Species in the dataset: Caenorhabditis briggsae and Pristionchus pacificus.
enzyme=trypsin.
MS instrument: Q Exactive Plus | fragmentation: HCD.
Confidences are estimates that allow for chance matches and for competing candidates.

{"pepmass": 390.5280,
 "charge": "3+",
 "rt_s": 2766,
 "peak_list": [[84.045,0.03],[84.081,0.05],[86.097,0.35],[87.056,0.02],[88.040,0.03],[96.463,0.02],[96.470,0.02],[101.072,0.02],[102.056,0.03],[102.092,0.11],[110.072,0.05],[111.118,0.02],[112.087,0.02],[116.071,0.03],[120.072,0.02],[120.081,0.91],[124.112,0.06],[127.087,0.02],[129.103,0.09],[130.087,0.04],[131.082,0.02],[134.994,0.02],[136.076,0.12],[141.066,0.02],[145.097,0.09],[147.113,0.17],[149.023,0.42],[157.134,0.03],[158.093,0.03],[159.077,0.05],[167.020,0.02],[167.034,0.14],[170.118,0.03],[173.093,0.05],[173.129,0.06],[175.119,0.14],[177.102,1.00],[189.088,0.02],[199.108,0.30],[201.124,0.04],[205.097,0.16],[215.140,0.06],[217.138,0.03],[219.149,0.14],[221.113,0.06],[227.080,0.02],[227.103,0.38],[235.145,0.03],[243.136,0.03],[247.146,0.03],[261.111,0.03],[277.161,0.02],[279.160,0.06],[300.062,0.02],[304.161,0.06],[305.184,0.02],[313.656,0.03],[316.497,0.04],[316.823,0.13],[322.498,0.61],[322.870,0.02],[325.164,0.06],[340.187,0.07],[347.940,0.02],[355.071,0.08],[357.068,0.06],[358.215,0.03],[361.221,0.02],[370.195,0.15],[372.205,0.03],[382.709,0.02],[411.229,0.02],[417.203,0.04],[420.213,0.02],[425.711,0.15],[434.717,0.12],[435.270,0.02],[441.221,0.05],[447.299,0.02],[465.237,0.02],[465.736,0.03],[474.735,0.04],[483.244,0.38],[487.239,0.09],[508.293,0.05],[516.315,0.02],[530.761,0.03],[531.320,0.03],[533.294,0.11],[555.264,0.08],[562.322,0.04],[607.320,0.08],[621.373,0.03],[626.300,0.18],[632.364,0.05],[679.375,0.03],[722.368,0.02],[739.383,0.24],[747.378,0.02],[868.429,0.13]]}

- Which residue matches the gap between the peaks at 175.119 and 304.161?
  Between the peaks lies a gap of 129.042, matching glutamate (E), for which the residue mass is 129.043.

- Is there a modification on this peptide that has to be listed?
  Modifications to report: none.

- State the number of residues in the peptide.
  Number of residues: 10.

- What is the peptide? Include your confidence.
  GFPELANHER, secure

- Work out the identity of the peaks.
  175.12 = y_1, 304.16 = y_2, 441.22 = y_3, 221.11 = y_3 2+, 555.26 = y_4, 626.30 = y_5, 313.66 = y_5 2+, 739.38 = y_6, 370.20 = y_6 2+, 868.43 = y_7, 434.72 = y_7 2+, 483.24 = y_8 2+, 322.50 = y_8 3+, 205.10 = b_2, 158.09 = y_1-NH3, 425.71 = y_7-H2O 2+, 474.74 = y_8-NH3 2+, 177.10 = a_2, 199.11 = PE-CO internal, 215.14 = EL-CO internal, 227.10 = PE internal, 243.14 = EL internal, 340.19 = PEL internal, 84.05 = E-H2O immonium, 86.10 = L/I immonium, 87.06 = N immonium, 102.06 = E immonium, 110.07 = H immonium, 112.09 = R-NH3 immonium, 120.08 = F immonium